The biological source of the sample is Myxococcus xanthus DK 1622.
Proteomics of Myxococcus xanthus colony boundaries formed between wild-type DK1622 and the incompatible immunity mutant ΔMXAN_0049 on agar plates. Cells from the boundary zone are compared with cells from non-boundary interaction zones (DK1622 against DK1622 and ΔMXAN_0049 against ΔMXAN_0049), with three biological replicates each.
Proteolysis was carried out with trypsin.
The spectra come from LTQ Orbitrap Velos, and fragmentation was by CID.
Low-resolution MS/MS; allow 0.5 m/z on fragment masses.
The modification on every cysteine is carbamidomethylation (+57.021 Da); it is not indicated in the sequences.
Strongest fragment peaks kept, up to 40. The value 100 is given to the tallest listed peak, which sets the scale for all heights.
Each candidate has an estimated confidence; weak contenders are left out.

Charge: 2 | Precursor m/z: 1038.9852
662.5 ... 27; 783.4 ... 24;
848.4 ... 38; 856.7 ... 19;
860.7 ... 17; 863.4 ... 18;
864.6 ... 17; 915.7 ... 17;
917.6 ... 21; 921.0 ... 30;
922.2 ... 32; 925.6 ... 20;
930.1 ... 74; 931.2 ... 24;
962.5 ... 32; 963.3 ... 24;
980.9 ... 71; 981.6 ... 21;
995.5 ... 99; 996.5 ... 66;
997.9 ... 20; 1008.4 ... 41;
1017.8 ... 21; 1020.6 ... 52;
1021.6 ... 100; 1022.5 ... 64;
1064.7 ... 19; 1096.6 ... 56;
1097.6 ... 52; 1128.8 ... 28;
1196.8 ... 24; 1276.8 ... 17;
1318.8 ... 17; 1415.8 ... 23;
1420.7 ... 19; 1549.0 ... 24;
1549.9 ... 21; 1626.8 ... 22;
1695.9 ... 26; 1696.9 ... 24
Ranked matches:
1. FFRPNPTGDGTTEQFYTV [0.99]
Mods: none
Molecular formula: C95H133N23O30
Mass error: -1.5 ppm
Intensity explained: 23%
Bond coverage: 8 of 17
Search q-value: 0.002
From protein: Protein ImpD (MXAN_4809, Q1D303)
Precursor neutral mass: 2075.956 Da
Cleavage: one end was not made by the enzyme
Residues whose order the peaks leave open: F1-R3, P4-N5, D9-E13, Q14-F15, T17-V18
Identified fragments:
662.5 ... 27 b5; 783.4 ... 24 ?;
848.4 ... 38 b15++; 856.7 ... 19 ?;
860.7 ... 17 b7; 863.4 ... 18 ?;
864.6 ... 17 ?; 915.7 ... 17 ?;
917.6 ... 21 b8; 921.0 ... 30 ?;
922.2 ... 32 ?; 925.6 ... 20 ?;
930.1 ... 74 b16++; 931.2 ... 24 ?;
962.5 ... 32 ?; 963.3 ... 24 ?;
980.9 ... 71 ?; 981.6 ... 21 ?;
995.5 ... 99 ?; 996.5 ... 66 ?;
997.9 ... 20 ?; 1008.4 ... 41 ?;
1017.8 ... 21 ?; 1020.6 ... 52 ?;
1021.6 ... 100 ?; 1022.5 ... 64 ?;
1064.7 ... 19 ?; 1096.6 ... 56 ?;
1097.6 ... 52 ?; 1128.8 ... 28 ?;
1196.8 ... 24 ?; 1276.8 ... 17 ?;
1318.8 ... 17 y12; 1415.8 ... 23 y13;
1420.7 ... 19 b13; 1549.0 ... 24 ?;
1549.9 ... 21 ?; 1626.8 ... 22 y15;
1695.9 ... 26 b15; 1696.9 ... 24 b15 iso1